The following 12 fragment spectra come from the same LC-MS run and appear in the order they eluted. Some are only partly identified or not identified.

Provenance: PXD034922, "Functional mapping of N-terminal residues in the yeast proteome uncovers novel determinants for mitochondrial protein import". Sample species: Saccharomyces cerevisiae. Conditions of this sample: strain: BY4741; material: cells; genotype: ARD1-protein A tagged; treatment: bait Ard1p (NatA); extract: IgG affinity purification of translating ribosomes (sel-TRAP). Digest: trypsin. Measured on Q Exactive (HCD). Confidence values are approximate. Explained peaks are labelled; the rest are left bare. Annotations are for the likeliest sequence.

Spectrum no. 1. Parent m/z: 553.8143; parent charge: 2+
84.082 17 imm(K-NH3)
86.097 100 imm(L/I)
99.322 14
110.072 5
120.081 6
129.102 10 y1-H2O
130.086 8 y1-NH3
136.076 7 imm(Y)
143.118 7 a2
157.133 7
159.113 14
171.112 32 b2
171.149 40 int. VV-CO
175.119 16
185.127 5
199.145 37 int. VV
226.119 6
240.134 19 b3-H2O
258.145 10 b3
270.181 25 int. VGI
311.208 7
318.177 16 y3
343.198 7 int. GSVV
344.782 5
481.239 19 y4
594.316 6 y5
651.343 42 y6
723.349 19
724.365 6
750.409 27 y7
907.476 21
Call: IGSVVGIYNGK (0.99)
Backbone bonds with an ion: 7 of 10 | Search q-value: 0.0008 | Measured neutral mass: 1105.614 Da

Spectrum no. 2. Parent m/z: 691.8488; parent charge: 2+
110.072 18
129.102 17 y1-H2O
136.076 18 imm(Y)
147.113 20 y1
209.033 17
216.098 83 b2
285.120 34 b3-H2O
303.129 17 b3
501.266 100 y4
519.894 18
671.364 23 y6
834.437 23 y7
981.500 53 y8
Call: NTSVFYGLPQEK (0.99)
Backbone bonds with an ion: 7 of 11 | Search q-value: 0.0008 | Measured neutral mass: 1381.683 Da

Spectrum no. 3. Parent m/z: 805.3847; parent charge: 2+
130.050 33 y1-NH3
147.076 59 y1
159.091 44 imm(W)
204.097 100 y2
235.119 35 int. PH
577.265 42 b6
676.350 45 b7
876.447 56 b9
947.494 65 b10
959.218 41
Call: AAEPHAVSLAWSADGQ (0.90)
Backbone bonds with an ion: 6 of 15 | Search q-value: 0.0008 | Measured neutral mass: 1608.755 Da

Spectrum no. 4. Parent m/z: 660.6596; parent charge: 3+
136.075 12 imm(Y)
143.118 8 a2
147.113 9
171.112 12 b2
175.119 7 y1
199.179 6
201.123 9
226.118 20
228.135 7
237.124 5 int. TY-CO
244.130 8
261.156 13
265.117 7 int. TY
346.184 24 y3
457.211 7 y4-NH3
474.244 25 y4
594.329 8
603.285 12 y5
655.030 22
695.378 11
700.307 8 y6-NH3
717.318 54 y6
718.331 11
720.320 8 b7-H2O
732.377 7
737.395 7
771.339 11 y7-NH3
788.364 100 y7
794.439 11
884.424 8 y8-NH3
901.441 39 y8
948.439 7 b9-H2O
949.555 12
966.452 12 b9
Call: VATYESSVEIIANEQGNR (0.99)
Backbone bonds with an ion: 9 of 17 | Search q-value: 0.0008 | Measured neutral mass: 1978.957 Da

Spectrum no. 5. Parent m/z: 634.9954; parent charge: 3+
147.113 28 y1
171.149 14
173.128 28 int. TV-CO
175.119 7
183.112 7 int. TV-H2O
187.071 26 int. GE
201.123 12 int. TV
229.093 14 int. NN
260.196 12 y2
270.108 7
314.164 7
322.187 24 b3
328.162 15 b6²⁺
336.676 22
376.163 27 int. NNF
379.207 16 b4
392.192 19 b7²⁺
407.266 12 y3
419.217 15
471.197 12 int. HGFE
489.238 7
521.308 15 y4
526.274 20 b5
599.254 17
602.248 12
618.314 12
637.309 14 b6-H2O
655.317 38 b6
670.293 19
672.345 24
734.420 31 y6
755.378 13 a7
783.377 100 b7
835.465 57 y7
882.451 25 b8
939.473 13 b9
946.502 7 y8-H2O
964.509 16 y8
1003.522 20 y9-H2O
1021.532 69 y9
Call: IAHGFEQVGETVNNFIK (0.99)
Backbone bonds with an ion: 13 of 16 | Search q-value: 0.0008 | Measured neutral mass: 1901.964 Da

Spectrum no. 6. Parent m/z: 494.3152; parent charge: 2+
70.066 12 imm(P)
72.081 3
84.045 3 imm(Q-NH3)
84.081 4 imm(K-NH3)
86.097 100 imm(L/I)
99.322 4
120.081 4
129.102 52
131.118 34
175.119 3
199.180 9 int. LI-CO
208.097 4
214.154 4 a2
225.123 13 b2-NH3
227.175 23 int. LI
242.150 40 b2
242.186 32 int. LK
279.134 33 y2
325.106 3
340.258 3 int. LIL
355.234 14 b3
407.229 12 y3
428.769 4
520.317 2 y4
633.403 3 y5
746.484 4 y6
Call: LQLILKPY (0.99)
Backbone bonds with an ion: 5 of 7 | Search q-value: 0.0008 | Measured neutral mass: 986.616 Da

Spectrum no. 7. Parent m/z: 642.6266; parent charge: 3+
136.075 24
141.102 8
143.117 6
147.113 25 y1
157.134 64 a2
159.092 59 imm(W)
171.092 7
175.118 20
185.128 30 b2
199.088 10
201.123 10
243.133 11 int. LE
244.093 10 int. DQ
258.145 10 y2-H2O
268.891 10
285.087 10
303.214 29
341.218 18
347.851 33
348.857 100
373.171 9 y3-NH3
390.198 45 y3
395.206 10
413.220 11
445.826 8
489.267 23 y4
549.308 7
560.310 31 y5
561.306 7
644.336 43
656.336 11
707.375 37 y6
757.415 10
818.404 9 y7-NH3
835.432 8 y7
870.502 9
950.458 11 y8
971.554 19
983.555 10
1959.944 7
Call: ALEDDSASWDQFAVNEK picked at isotope +1 (0.99)
Backbone bonds with an ion: 8 of 16 | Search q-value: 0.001 | Measured neutral mass: 1924.858 Da (M+1 peak)

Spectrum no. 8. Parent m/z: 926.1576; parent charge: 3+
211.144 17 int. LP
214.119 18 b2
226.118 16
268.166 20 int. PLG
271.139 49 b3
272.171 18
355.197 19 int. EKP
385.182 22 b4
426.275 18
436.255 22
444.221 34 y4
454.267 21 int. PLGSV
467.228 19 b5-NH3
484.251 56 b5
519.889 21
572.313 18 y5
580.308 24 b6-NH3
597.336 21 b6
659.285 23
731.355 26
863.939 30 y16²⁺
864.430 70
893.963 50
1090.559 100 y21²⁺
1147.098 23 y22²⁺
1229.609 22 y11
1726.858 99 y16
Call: NVGNVLPLGSVPEGTIVSNVEEKPGDR (0.90)
Backbone bonds with an ion: 9 of 26 | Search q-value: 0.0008 | Measured neutral mass: 2775.451 Da

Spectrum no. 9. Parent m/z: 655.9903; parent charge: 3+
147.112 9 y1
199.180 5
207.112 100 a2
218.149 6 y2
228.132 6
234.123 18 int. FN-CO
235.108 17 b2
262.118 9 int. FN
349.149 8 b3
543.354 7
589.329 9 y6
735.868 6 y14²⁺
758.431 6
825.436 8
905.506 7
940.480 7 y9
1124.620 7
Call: SFNFSMQAIDHVVNSAAK (0.90)
Backbone bonds with an ion: 7 of 17 | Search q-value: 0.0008 | Measured neutral mass: 1964.949 Da

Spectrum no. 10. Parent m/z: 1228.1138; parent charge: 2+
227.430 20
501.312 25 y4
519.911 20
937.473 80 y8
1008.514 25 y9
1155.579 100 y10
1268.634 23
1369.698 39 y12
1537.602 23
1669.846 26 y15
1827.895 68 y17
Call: AVSLAWSADGQTLFAGYTDNVIR (0.90)
Backbone bonds with an ion: 7 of 22 | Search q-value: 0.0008 | Measured neutral mass: 2454.213 Da

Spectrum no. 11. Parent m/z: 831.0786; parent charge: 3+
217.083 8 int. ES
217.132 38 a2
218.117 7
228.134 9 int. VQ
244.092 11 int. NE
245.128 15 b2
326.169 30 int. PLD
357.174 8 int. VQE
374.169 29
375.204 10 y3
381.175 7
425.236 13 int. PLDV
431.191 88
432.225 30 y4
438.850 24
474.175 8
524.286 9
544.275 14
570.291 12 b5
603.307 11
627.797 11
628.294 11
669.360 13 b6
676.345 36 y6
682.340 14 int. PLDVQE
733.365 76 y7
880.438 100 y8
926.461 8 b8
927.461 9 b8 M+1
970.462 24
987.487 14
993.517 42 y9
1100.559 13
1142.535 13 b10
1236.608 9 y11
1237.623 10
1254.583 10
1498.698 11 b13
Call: PFPLDVQESELNEIFGPFGPMK (0.99)
Backbone bonds with an ion: 12 of 21 | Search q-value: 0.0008 | Measured neutral mass: 2490.214 Da

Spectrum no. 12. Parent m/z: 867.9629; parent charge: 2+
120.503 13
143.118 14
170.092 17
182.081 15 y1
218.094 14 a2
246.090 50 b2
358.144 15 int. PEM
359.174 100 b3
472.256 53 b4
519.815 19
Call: NMIIVPEMIGSVVGIY (0.80)
Measured neutral mass: 1733.911 Da